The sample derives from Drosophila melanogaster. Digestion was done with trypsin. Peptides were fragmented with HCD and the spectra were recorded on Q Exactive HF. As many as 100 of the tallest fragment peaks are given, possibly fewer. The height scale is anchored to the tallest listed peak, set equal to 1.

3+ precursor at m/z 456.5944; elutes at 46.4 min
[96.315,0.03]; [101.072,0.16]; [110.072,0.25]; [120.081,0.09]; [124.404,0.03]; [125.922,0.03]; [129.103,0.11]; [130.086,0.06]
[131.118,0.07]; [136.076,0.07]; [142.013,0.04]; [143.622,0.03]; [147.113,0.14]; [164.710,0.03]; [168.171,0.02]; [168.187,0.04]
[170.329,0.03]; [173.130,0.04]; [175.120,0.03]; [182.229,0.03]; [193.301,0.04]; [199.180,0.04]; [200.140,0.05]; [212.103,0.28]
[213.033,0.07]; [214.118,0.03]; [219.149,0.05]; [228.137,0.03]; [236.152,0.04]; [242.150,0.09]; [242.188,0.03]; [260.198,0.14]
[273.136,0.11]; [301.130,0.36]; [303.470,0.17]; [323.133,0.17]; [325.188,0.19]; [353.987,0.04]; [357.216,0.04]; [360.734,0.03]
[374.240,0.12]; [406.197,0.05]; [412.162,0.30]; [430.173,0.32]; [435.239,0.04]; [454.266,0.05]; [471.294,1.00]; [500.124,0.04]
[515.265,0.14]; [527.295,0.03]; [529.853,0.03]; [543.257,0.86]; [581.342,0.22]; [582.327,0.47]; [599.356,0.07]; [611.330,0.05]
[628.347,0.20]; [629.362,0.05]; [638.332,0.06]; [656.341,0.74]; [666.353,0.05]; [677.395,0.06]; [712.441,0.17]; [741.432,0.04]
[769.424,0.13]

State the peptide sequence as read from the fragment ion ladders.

The neutral mass calculated from the precursor m/z 456.5944 and charge 3+ is 1366.761 Da.

y series from the C-terminal end, starting value H2O + H+ (19.018):
y1 147.113: +128.095 = K
y2 260.198: +113.085 = L/I
y3 374.240: +114.042 = N
y4 471.294: +97.054 = P
y5 599.356: +128.062 = Q
y6 712.441: +113.085 = L/I
Subtract the last y ion from the whole peptide (MH+): 655.33 = an open gap

From a start of one proton (1.007), the b ions read from the N-terminal end:
b2 301.130: +300.123 = possibly H + Y, or N + W
b3 430.173: +129.043 = E
b4 543.257: +113.084 = L/I
b5 656.341: +113.084 = L/I
b6 769.424: +113.083 = L/I

Reading, N- to C-terminus: <gap 300.123>ELLLQPNLK (unresolved stretches are given as masses). L stands for leucine or isoleucine, which have the same mass.

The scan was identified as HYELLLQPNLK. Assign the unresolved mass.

HY accounts for the 300.123 gap (calc. 300.122).
Whole peptide: calculated 1366.761 Da, measured 1366.761.

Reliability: near certain
Labelled peaks: y4 at 471.294 | b4 at 543.257 | b5 at 656.341 | y5-NH3 at 582.327 | b2 at 301.130 | b3 at 430.173 | b3-H2O at 412.162 | internal-PN at 212.103 | imm. H at 110.072 | a5 at 628.347 | internal-PNL at 325.188 | y6 at 712.441 | imm. Q at 101.072 | y2 at 260.198 | y1 at 147.113 | a4 at 515.265 | b6 at 769.424 | y3 at 374.240 | a2 at 273.136 | y1-H2O at 129.103 | internal-LQ at 242.150 | imm. Y at 136.076 | y5 at 599.356 | y1-NH3 at 130.086 | b5-H2O at 638.332 | b10^2+ at 611.330 | internal-YEL at 406.197 | internal-NL-CO at 200.140 | y4-NH3 at 454.266 | y4^2+ at 236.152 | a6 at 741.432 | y3-NH3 at 357.216 | y2-H2O at 242.188 | internal-NL at 228.137